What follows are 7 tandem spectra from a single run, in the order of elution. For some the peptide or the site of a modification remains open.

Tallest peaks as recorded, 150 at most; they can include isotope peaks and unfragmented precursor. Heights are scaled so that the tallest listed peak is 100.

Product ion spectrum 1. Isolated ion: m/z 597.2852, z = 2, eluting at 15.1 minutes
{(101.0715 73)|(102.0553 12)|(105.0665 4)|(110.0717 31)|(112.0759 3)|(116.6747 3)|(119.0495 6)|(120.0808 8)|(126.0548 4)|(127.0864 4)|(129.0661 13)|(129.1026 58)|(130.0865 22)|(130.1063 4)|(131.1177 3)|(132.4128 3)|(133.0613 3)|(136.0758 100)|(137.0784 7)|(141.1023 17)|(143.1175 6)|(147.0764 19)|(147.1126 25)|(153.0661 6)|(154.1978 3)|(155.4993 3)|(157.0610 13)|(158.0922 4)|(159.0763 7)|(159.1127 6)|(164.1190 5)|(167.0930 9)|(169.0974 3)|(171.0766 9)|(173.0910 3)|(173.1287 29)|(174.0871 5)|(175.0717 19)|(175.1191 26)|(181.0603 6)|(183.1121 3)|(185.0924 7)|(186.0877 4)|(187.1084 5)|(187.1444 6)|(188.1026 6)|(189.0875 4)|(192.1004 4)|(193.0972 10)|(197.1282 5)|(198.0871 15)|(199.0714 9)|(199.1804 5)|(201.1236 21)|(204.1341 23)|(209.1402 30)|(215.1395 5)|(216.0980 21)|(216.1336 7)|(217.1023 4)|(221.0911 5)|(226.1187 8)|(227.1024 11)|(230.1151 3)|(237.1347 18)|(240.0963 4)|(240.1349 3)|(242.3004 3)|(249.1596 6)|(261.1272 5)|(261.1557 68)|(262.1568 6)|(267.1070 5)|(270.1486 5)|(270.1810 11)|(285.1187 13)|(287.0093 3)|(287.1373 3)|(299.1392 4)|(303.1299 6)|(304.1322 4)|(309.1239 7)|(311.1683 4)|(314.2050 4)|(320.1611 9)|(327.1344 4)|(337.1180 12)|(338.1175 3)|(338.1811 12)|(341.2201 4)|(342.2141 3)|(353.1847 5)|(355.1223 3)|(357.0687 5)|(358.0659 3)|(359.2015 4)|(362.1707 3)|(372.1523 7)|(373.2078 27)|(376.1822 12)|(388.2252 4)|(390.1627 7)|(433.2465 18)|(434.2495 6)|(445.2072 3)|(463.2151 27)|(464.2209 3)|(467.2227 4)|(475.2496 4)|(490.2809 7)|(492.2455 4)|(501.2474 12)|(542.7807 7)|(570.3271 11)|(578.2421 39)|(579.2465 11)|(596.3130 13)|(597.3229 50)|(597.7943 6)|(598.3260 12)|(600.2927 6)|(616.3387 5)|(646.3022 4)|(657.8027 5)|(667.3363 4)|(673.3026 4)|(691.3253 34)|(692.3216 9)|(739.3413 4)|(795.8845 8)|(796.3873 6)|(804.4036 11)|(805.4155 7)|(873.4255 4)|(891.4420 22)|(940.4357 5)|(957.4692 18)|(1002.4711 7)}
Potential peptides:
  SSQSLLDSD(+57.02)GK, 70%
  none of these, 30%
Peak identities: 101.0715 immonium Q, 129.1026 y1-H2O, 130.0865 y1-NH3, 130.1063 y1-H2O isotope, 147.0764 a2, 147.1126 y1, 157.0610 b2-H2O, 175.0717 b2, 187.1084 y2-NH3, 204.1341 y2, 285.1187 b3-H2O, 303.1299 b3, 314.2050 SLL internal, 372.1523 b4-H2O, 376.1822 y3, 390.1627 b4, 445.2072 y4-H2O, 463.2151 y4, 464.2209 y4 isotope, 501.2474 y9-H2O++, 578.2421 y5, 579.2465 y5 isotope, 691.3253 y6, 804.4036 y7, 873.4255 y8-H2O, 891.4420 y8, 1002.4711 y9-NH3

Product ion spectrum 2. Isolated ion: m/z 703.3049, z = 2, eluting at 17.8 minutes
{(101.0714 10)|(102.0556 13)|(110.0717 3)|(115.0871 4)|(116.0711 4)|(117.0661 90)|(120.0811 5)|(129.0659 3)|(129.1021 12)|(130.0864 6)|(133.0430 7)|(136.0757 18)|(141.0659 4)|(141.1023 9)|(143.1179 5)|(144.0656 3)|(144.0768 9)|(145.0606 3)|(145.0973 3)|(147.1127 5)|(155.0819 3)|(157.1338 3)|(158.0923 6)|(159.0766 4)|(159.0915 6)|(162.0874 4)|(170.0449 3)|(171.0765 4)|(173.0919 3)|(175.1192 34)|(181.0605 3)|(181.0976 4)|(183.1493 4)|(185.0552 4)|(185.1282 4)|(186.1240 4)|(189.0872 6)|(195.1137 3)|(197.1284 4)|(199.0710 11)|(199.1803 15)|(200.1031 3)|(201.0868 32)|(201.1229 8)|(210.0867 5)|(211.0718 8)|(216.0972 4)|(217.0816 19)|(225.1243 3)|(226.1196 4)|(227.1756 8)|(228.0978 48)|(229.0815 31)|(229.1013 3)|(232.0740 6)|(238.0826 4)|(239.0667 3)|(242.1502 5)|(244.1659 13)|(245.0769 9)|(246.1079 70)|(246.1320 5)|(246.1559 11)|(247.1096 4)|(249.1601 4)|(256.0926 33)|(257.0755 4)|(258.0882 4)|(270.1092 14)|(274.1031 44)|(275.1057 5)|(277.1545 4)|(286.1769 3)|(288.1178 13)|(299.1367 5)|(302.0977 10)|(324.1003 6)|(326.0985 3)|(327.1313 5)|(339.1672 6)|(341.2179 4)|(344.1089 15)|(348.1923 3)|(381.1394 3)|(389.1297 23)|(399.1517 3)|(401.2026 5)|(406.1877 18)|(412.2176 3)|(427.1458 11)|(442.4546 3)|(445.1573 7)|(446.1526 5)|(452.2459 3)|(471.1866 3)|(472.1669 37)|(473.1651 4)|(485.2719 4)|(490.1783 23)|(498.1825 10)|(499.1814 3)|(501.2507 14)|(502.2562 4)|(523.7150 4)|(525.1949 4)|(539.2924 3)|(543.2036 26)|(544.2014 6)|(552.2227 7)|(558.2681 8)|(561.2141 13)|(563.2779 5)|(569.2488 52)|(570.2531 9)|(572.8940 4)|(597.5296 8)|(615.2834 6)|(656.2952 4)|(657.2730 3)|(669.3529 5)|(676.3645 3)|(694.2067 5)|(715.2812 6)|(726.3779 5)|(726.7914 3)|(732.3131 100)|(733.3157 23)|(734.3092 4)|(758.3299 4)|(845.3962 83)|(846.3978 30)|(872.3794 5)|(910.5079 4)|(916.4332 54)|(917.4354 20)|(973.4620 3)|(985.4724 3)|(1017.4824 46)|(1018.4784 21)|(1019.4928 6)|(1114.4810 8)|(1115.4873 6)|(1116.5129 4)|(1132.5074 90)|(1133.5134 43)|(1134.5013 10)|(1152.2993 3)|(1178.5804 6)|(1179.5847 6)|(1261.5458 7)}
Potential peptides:
  (+57.02)-SEDTAIYYC(+57.02)AR, 70%
  (+57.02)-SEDTALYYC(+57.02)AR, 15%
  none of these, 15%
Leucine and isoleucine cannot be told apart here.
Peak identities (top candidate): 102.0556 immonium E, 117.0661 a1, 133.0430 immonium C(cam), 136.0757 immonium Y, 145.0606 b1, 145.0973 TA-CO internal, 155.0819 TA-H2O internal, 157.1338 AI-CO internal, 158.0923 y1-NH3, 173.0919 TA internal, 175.1192 y1, 185.1282 AI internal, 189.0872 DT-CO internal, 199.0710 DT-H2O internal, 217.0816 DT internal, 232.0740 C(+57.02)A internal, 245.0769 ED internal, 246.1079 a2, 246.1559 y2, 247.1096 a2 isotope, 249.1601 IY-CO internal, 256.0926 b2-H2O, 270.1092 DTA-H2O internal, 274.1031 b2, 275.1057 b2 isotope, 277.1545 IY internal, 286.1769 TAI internal, 288.1178 DTA internal, 299.1367 YY-CO internal, 324.1003 YC(+57.02) internal, 327.1313 YY internal, 348.1923 AIY internal, 389.1297 b3, 401.2026 DTAI internal, 406.1877 y3, 472.1669 b4-H2O, 490.1783 b4, 543.2036 b5-H2O, 552.2227 y4-NH3, 561.2141 b5, 569.2488 y4, 570.2531 y4 isotope, 715.2812 y5-NH3, 732.3131 y5, 733.3157 y5 isotope, 845.3962 y6, 846.3978 y6 isotope, 916.4332 y7, 917.4354 y7 isotope, 1017.4824 y8, 1018.4784 y8 isotope, 1132.5074 y9, 1133.5134 y9 isotope, 1261.5458 y10

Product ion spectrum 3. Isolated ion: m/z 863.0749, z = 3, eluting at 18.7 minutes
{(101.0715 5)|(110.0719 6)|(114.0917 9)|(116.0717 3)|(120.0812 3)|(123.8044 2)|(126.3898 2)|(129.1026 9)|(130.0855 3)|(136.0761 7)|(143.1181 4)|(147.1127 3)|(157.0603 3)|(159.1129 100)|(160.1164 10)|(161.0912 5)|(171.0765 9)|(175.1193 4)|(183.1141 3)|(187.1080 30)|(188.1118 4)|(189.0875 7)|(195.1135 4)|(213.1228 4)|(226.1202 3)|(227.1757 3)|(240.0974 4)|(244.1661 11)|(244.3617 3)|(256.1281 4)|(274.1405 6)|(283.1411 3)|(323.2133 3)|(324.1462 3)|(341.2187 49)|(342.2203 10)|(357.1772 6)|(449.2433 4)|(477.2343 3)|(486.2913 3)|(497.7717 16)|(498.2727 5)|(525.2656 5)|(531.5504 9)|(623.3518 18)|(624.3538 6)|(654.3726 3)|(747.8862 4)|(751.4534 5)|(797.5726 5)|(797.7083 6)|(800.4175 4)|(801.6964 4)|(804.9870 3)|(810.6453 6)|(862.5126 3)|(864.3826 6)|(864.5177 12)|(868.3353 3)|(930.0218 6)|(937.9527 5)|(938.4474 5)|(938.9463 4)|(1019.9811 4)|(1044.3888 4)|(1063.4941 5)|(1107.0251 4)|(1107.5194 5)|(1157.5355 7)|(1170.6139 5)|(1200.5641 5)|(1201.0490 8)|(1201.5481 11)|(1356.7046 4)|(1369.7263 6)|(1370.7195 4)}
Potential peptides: not identified

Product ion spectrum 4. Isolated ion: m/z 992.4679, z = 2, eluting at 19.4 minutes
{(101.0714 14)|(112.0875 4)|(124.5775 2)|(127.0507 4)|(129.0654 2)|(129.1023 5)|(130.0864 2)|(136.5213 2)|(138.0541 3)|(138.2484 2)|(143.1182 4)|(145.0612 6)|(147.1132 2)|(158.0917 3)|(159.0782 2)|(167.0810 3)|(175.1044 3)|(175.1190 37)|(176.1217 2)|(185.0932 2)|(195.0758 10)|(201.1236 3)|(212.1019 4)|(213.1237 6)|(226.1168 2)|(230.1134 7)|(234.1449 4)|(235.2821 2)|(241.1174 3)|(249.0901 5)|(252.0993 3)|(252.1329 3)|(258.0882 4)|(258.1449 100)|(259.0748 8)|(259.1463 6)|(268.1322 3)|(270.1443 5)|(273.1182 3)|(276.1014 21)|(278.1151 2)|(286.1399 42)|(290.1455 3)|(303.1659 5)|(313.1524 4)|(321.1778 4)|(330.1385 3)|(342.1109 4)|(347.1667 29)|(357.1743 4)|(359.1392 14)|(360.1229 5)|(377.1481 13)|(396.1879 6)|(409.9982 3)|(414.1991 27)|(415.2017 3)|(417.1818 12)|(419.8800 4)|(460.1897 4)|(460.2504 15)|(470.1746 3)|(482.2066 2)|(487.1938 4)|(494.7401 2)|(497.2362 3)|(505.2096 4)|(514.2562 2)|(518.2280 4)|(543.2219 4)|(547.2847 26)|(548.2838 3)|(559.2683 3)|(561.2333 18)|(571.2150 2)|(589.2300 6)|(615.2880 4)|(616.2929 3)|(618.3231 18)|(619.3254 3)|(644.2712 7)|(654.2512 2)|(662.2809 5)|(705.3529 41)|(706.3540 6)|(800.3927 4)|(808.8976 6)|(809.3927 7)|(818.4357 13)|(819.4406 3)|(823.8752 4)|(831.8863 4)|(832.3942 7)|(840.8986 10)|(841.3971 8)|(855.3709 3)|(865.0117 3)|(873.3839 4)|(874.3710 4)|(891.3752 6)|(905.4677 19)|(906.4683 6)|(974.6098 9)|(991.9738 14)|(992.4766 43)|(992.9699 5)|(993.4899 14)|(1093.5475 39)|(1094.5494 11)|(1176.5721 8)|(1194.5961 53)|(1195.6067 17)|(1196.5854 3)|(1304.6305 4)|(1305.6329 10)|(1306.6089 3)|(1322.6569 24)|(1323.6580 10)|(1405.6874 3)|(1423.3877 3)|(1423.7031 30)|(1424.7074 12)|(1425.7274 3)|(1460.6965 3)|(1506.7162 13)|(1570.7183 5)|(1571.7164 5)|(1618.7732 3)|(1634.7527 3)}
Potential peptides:
  (+57.02)-DIQM(+15.99)TQTTSSLSASLGDR, 55%
  D(+57.02)IQM(+15.99)TQTTSSLSASLGDR, 15%
  none of these, 30%
The site of the modification is ambiguous.
Peak identities (top candidate): 101.0714 immonium Q, 112.0875 immonium R-NH3, 145.0612 a1, 158.0917 y1-NH3, 159.0782 SA internal, 175.1190 y1, 176.1217 y1 isotope, 201.1236 SL internal, 212.1019 TQ-H2O internal, 230.1134 TQ internal, 249.0901 M(+15.99)T internal, 258.1449 a2, 259.1463 a2 isotope, 268.1322 b2-H2O, 273.1182 y2-NH3, 276.1014 QM(+15.99) internal, 286.1399 b2, 290.1455 y2, 330.1385 y3-NH3, 347.1667 y3, 359.1392 QM(+15.99)T-H2O internal, 377.1481 QM(+15.99)T internal, 396.1879 b3-H2O, 414.1991 b3, 415.2017 b3 isotope, 460.2504 y4, 497.2362 b4-CH4SO, 505.2096 QM(+15.99)TQ internal, 543.2219 b4-H2O, 547.2847 y5, 548.2838 y5 isotope, 561.2333 b4, 618.3231 y6, 619.3254 y6 isotope, 644.2712 b5-H2O, 662.2809 b5, 705.3529 y7, 706.3540 y7 isotope, 818.4357 y8, 819.4406 y8 isotope, 840.8986 y16-H2O++, 841.3971 y16-H2O++ isotope, 873.3839 b7-H2O, 905.4677 y9, 906.4683 y9 isotope, 1093.5475 y11, 1094.5494 y11 isotope, 1194.5961 y12, 1195.6067 y12 isotope, 1305.6329 y13-NH3, 1322.6569 y13, 1323.6580 y13 isotope, 1405.6874 y14-H2O, 1423.7031 y14, 1424.7074 y14 isotope

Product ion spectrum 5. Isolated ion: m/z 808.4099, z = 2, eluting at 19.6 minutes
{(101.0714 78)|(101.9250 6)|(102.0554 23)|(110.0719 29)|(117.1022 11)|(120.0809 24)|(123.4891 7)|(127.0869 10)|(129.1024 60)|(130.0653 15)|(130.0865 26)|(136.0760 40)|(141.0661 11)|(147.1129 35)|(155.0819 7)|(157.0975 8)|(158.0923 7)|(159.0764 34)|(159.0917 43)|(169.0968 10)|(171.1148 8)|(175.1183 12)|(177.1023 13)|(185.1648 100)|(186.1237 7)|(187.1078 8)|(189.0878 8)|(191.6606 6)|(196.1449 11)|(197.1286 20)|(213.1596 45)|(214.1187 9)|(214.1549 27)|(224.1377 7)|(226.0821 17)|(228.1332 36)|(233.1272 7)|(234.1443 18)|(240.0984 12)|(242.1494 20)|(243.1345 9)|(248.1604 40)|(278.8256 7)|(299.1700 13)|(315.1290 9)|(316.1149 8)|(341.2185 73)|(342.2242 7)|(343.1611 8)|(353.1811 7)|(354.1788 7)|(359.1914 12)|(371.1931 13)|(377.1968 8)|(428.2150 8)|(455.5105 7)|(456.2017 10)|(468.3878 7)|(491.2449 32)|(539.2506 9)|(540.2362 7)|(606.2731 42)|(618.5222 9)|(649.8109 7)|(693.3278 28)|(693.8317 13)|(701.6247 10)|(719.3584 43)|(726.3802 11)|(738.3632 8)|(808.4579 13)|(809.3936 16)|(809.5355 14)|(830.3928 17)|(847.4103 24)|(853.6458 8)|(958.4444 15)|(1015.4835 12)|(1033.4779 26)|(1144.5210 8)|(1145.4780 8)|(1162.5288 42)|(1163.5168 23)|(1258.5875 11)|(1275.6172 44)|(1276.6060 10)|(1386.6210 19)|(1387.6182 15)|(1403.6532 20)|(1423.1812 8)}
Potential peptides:
  IVQLEE(+57.02)QLDNETK, 70%
  none of these, 30%
Peak identities: 101.0714 immonium Q, 102.0554 immonium E, 129.1024 y1-H2O, 130.0865 y1-NH3, 147.1129 y1, 185.1648 a2, 213.1596 b2, 214.1549 QL-CO internal, 228.1332 VQ internal, 242.1494 QL internal, 243.1345 LE internal, 248.1604 y2, 315.1290 E(+57.02)Q internal, 316.1149 EE(+57.02) internal, 341.2185 b3, 342.2242 b3 isotope, 343.1611 LDN internal, 353.1811 QLE-H2O internal, 359.1914 y3-H2O, 371.1931 QLE internal, 428.2150 E(+57.02)QL internal, 491.2449 y4, 606.2731 y5, 693.3278 y11-H2O++, 693.8317 y11-H2O++ isotope, 719.3584 y6, 830.3928 y7-NH3, 847.4103 y7, 1033.4779 y8, 1144.5210 y9-H2O, 1162.5288 y9, 1258.5875 y10-NH3, 1275.6172 y10, 1403.6532 y11

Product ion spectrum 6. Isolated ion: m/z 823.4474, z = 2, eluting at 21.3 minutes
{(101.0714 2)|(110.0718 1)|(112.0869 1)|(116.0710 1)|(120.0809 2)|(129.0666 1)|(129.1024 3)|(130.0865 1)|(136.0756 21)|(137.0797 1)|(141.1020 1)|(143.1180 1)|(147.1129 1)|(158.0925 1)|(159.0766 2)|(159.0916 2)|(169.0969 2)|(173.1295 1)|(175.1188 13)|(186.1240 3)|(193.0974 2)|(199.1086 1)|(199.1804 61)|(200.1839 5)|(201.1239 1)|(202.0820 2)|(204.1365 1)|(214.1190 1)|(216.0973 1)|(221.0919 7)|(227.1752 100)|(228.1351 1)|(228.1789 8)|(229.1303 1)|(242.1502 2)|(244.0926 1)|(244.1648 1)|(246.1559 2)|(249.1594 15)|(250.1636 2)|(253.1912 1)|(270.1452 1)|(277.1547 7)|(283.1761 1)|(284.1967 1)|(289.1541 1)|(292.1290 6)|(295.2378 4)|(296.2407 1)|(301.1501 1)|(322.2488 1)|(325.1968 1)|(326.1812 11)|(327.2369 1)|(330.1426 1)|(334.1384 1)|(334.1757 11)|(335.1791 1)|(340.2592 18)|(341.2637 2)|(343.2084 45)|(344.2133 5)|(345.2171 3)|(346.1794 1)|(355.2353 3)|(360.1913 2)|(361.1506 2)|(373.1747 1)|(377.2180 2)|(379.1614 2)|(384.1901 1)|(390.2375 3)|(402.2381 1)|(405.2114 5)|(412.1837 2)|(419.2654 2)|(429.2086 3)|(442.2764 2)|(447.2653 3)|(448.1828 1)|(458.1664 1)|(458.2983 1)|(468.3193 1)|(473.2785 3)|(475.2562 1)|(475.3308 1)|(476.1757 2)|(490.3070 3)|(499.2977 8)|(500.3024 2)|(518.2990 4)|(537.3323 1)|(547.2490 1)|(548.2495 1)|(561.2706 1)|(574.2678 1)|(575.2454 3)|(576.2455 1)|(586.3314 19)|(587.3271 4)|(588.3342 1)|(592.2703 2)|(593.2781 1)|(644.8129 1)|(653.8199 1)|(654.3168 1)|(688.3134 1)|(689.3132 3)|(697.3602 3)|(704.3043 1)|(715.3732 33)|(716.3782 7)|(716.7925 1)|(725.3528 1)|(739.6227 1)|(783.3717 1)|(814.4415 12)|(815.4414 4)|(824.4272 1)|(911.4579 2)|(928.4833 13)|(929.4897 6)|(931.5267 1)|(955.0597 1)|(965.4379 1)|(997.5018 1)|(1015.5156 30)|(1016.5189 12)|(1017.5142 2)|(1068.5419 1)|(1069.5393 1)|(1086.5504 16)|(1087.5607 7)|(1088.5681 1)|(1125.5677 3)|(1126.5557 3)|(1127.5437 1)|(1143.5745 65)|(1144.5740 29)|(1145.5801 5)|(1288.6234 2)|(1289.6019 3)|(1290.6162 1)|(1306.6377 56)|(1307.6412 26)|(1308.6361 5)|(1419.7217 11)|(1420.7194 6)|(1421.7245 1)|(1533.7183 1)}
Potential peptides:
  LLIYGASNVESGVPAR, 75%
  none of these, 25%
Peak identities: 101.0714 GA-CO internal, 112.0869 immonium R-NH3, 129.0666 GA internal, 136.0756 immonium Y, 137.0797 immonium Y isotope, 141.1020 PA-CO internal, 158.0925 y1-NH3, 159.0766 AS internal, 169.0969 PA internal, 175.1188 y1, 186.1240 NV-CO internal, 193.0974 YG-CO internal, 199.1804 a2, 200.1839 a2 isotope, 202.0820 SN internal, 214.1190 NV internal, 216.0973 GAS internal, 221.0919 YG internal, 227.1752 b2, 228.1789 b2 isotope, 229.1303 y2-NH3, 246.1559 y2, 249.1594 IY-CO internal, 250.1636 IY-CO internal isotope, 277.1547 IY internal, 292.1290 YGA internal, 301.1501 SNV internal, 322.2488 b3-H2O, 325.1968 y3-H2O, 326.1812 y3-NH3, 330.1426 GASN internal, 334.1757 IYG internal, 335.1791 IYG internal isotope, 340.2592 b3, 341.2637 b3 isotope, 343.2084 y3, 344.2133 y3 isotope, 379.1614 YGAS internal, 390.2375 LIY internal, 405.2114 IYGA internal, 442.2764 y4, 499.2977 y5, 500.3024 y5 isotope, 586.3314 y6, 644.8129 y13-H2O++, 653.8199 y13++, 654.3168 y13++ isotope, 697.3602 y7-H2O, 715.3732 y7, 716.3782 y7 isotope, 814.4415 y8, 815.4414 y8 isotope, 911.4579 y9-NH3, 928.4833 y9, 929.4897 y9 isotope, 931.5267 b9, 997.5018 y10-H2O, 1015.5156 y10, 1016.5189 y10 isotope, 1017.5142 y10 2nd isotope, 1068.5419 y11-H2O, 1069.5393 y11-H2O isotope, 1086.5504 y11, 1087.5607 y11 isotope, 1088.5681 y11 2nd isotope, 1125.5677 y12-H2O, 1126.5557 y12-NH3, 1143.5745 y12, 1144.5740 y12 isotope, 1145.5801 y12 2nd isotope, 1288.6234 y13-H2O, 1289.6019 y13-NH3, 1290.6162 y13-NH3 isotope, 1306.6377 y13, 1307.6412 y13 isotope, 1308.6361 y13 2nd isotope, 1419.7217 y14, 1420.7194 y14 isotope, 1421.7245 y14 2nd isotope

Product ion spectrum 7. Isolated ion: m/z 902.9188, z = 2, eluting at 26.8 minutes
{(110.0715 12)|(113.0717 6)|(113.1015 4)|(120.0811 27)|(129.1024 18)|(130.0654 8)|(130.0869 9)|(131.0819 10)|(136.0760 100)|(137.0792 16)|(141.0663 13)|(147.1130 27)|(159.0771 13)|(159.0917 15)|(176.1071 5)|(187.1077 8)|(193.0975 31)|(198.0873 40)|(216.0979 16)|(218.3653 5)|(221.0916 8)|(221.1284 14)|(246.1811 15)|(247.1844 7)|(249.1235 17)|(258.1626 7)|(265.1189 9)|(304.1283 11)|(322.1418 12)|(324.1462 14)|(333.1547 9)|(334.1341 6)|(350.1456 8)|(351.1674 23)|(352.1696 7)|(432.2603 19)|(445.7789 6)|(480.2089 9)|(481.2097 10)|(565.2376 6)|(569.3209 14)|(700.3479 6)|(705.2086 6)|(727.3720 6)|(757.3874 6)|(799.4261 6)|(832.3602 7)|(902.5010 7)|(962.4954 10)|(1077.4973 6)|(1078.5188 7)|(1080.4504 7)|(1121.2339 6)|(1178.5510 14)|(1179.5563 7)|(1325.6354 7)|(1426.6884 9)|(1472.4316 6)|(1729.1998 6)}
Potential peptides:
  ASGYTFTS(+27.99)YVMHWVK, 60%
  ASGYTFT(+27.99)SYVMHWVK, 30%
The site of the modification is ambiguous.
Peak identities (top candidate): 110.0715 immonium H, 120.0811 immonium F, 129.1024 y1-H2O, 130.0869 y1-NH3, 131.0819 a2, 136.0760 immonium Y, 137.0792 immonium Y isotope, 141.0663 b2-H2O, 147.1130 y1, 159.0771 b2, 159.0917 immonium W, 193.0975 GY-CO internal, 198.0873 b3-H2O, 216.0979 b3, 221.0916 GY internal, 221.1284 TF-CO internal, 246.1811 y2, 249.1235 TF internal, 265.1189 YT internal, 304.1283 GYT-H2O internal, 322.1418 GYT internal, 324.1462 HW internal, 432.2603 y3, 480.2089 b5, 569.3209 y4, 700.3479 y5, 799.4261 y6, 962.4954 y7, 1178.5510 y9, 1179.5563 y9 isotope, 1325.6354 y10, 1426.6884 y11

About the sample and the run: For digestion, trypsin was used. Spectra from Q Exactive HF, fragmentation method HCD.